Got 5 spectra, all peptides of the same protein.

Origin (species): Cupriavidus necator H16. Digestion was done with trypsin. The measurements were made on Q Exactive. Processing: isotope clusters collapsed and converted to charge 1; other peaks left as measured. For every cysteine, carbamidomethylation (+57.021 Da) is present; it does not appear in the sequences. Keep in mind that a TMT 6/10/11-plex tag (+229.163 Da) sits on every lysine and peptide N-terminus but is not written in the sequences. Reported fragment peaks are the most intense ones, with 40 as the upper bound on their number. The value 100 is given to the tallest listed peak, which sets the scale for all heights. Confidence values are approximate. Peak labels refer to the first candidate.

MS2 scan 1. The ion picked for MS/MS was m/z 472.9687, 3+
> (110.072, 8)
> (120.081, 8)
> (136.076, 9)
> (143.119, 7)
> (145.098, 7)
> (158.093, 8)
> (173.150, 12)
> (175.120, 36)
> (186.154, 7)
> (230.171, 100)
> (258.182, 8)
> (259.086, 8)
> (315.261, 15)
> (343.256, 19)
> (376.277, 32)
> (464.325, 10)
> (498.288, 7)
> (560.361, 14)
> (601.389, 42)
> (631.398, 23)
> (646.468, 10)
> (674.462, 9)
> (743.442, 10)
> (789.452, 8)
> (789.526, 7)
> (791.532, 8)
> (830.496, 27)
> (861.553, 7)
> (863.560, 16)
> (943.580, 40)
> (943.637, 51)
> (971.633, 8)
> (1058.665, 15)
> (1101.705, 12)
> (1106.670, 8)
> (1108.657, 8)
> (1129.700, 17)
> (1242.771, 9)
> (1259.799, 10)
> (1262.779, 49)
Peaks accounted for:
175.120	y1
743.442	y7
674.462	b2
971.633	b5
1058.665	b6
1129.700	b7
158.093	y1-NH3
646.468	a2
943.637	a5
1101.705	a7
230.171	intact tag
Ranked matches:
* SKPISSAIR (98%)

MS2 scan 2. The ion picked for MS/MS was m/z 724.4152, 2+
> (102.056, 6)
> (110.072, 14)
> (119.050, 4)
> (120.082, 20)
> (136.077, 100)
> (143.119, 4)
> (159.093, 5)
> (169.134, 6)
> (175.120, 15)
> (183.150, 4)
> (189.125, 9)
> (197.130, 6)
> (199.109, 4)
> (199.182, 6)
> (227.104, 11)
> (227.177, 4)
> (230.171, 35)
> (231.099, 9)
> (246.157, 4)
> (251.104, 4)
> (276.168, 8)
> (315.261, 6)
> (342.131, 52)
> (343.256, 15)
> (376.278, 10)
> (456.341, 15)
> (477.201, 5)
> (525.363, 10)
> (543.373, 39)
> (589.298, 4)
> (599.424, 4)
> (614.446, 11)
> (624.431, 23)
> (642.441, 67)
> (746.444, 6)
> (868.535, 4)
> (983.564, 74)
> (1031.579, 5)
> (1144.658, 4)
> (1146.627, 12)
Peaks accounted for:
189.125	y2
343.256	b1
456.341	b2
543.373	b3
642.441	b4
868.535	b6
983.564	b7
1146.627	b8
525.363	b3-H2O
624.431	b4-H2O
315.261	a1
614.446	a4
169.134	internal-VP-CO
197.130	internal-VP
199.109	internal-PE-CO
199.182	internal-LL-CO
227.104	internal-PE
227.177	internal-LL
342.131	internal-PED
102.056	imm(E)
136.077	imm(Y)
230.171	intact tag
Ranked matches:
* LISVPEDYLLG (99%)

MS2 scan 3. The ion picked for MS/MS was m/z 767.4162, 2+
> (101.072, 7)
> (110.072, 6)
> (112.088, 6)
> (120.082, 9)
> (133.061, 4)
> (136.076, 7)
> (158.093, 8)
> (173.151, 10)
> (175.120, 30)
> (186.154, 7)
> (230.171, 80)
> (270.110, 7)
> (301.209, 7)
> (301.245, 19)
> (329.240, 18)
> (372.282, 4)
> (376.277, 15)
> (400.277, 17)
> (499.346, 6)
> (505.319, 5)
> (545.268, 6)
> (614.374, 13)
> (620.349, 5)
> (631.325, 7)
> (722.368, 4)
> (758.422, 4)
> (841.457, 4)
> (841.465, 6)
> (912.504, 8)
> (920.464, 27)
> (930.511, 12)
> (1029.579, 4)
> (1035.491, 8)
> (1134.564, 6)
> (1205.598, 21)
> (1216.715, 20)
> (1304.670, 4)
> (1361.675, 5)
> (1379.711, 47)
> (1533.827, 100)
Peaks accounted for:
175.120	y1
920.464	y9
1035.491	y10
1134.564	y11
1205.598	y12
329.240	b1
400.277	b2
499.346	b3
614.374	b4
758.422	b6
930.511	b8
1029.579	b9
158.093	y1-NH3
841.465	b7-H2O
912.504	b8-H2O
301.245	a1
372.282	a2
1533.827	prec
101.072	imm(Q)
112.088	imm(R-NH3)
230.171	intact tag
Ranked matches:
* VAVDSGTAVQAMR (99%)

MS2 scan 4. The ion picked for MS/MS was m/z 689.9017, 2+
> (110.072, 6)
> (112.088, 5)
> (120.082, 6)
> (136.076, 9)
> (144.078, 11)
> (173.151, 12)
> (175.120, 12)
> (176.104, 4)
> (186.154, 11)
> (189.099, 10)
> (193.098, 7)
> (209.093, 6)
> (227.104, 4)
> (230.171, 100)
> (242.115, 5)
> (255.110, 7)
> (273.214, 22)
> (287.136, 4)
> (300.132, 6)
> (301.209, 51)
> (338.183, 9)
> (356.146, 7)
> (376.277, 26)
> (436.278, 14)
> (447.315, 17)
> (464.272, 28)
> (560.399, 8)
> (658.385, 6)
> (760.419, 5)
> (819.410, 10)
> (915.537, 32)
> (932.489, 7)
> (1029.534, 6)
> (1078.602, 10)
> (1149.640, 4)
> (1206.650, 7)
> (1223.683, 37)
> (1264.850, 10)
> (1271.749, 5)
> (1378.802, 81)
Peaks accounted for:
376.277	y1
447.315	y2
560.399	y3
915.537	y6
1078.602	y7
301.209	b1
464.272	b2
819.410	b5
932.489	b6
273.214	a1
436.278	a2
1378.802	prec
356.146	internal-PEE
136.076	imm(Y)
230.171	intact tag
Ranked matches:
* AYPEEIAK (98%)

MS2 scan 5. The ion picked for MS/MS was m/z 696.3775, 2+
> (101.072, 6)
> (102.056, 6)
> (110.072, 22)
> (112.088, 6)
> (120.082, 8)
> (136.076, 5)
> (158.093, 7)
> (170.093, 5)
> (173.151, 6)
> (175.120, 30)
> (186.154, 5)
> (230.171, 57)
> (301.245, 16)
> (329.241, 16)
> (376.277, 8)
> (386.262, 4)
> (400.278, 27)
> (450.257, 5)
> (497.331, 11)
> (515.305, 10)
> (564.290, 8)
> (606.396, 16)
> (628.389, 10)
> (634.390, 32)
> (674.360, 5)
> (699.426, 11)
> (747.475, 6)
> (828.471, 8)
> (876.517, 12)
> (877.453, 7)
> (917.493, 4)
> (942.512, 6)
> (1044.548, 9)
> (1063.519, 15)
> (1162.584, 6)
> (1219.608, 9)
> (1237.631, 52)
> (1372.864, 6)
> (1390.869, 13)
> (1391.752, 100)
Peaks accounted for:
175.120	y1
564.290	y4
877.453	y7
1063.519	y9
329.241	b1
386.262	b2
515.305	b3
628.389	b4
699.426	b5
828.471	b6
942.512	b7
158.093	y1-NH3
301.245	a1
1391.752	prec
101.072	imm(Q)
102.056	imm(E)
112.088	imm(R-NH3)
120.082	imm(F)
230.171	intact tag
Ranked matches:
* VGELAENQFR (99%)

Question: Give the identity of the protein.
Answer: DNA-directed RNA polymerase subunit beta (rpoB, Q0K606).

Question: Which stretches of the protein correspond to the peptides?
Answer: LISVPEDYLLG (288-298), VGELAENQFR (460-469), SKPISSAIR (499-507), VAVDSGTAVQAMR (714-726), AYPEEIAK (1218-1225).

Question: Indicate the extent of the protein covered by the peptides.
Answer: Covered residues: 51/1368 (4%).